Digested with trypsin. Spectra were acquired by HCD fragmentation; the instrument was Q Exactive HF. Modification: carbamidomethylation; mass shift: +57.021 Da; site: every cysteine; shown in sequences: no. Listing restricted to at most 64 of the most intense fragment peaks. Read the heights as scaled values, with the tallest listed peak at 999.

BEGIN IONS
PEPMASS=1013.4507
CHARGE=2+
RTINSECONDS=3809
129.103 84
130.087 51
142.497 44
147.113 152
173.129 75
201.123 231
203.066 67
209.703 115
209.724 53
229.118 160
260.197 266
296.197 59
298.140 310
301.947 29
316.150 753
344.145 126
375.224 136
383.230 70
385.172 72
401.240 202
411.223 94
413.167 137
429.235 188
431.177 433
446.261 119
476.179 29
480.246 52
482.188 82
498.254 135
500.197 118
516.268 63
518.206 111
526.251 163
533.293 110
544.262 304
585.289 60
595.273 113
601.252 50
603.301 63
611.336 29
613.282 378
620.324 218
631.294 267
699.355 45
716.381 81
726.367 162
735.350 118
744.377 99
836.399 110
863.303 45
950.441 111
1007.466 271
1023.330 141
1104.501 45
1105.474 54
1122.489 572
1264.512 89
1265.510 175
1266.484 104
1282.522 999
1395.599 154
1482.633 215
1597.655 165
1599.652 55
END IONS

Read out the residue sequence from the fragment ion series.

The neutral mass calculated from the precursor m/z 1013.4507 and charge 2+ is 2024.887 Da.

y ions, from the C-terminus, starting at water plus a proton (19.018):
y1 147.113: +128.095 = K
y2 260.197: +113.084 = L/I
y3 375.224: +115.027 = D
y4 446.261: +71.037 = A
y5 533.293: +87.032 = S
y6 620.324: +87.031 = S
y7 735.350: +115.026 = D
y8 836.399: +101.049 = T
y9 950.441: +114.042 = N
y10 1007.466: +57.025 = G
y11 1122.489: +115.023 = perhaps D
y12 1282.522: +160.033 = C(+57.02)
y13 1395.599: +113.077 = L/I
y14 1482.633: +87.034 = S
y15 1597.655: +115.022 = D
From the end of the y ladder to the whole peptide (MH+): 428.24 = an unread stretch

Reading the b ions from the N-terminus, with a proton (1.007) as the start:
b2 201.123: +200.116 = maybe L/I + S, or T + V; order not shown
b3 316.150: +115.027 = D
b4 429.235: +113.085 = L/I
b5 544.262: +115.027 = D
b6 631.294: +87.032 = S
b7 744.377: +113.083 = L/I

So far the sequence reads (200.116 Da)DLDSLC(115.023 Da)GNTDSSADLK, with masses in place of the unread parts. L = Leu or Ile.

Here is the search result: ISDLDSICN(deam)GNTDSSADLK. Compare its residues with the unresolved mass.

200.116 = IS (calculated 200.116)
115.023 = N(deam) (calculated 115.027)
Peptide mass: 2024.884 Da (calculated).

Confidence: very high, 99%
Explained peaks: y1-H2O (129.103); y1-NH3 (130.087); y1 (147.113); a2 (173.129); b2 (201.123); SD internal (203.066); DL internal (229.118); y2 (260.197); b3-H2O (298.140); b3 (316.150); DLD internal (344.145); y3 (375.224); a4 (401.240); b4-H2O (411.223); b4 (429.235); SDLD internal (431.177); y4 (446.261); DSIC internal (476.179); y5-NH3 (516.268); b5-H2O (526.251); y5 (533.293); b5 (544.262); y6-NH3 (603.301); b6-H2O (613.282); y6 (620.324); b6 (631.294); a7 (716.381); b7-H2O (726.367); y7 (735.350); b7 (744.377); y8 (836.399); y9 (950.441); y10 (1007.466); y11-NH3 (1105.474); y11 (1122.489); y12-H2O (1264.512); y12 (1282.522); y13 (1395.599); y14 (1482.633); y15 (1597.655)